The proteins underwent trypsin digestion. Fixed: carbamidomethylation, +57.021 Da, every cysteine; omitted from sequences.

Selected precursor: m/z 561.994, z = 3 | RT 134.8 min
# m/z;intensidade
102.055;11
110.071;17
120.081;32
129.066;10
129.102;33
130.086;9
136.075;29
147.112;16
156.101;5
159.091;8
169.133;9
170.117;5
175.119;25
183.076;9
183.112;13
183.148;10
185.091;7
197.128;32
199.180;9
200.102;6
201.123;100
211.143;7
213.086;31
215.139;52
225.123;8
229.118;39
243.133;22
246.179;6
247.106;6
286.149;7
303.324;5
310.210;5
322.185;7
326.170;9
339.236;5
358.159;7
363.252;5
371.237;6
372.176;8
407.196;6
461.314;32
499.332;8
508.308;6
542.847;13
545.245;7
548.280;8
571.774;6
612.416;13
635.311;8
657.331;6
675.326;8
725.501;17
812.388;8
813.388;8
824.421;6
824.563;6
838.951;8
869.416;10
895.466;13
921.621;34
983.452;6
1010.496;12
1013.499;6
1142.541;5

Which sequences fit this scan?
DIELEYPVIIKPVR (very high, 99%)

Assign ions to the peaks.
102.055  E immonium
136.075  Y immonium
175.119  y1
201.123  a2
229.118  b2
310.210  int(PVI)
339.236  int(IKP)
358.159  b3
363.252  y6^2
371.237  y3
372.176  int(ELE)
461.314  y8^2
499.332  y4
542.847  y9^2
612.416  y5
725.501  y6
824.563  y7
921.621  y8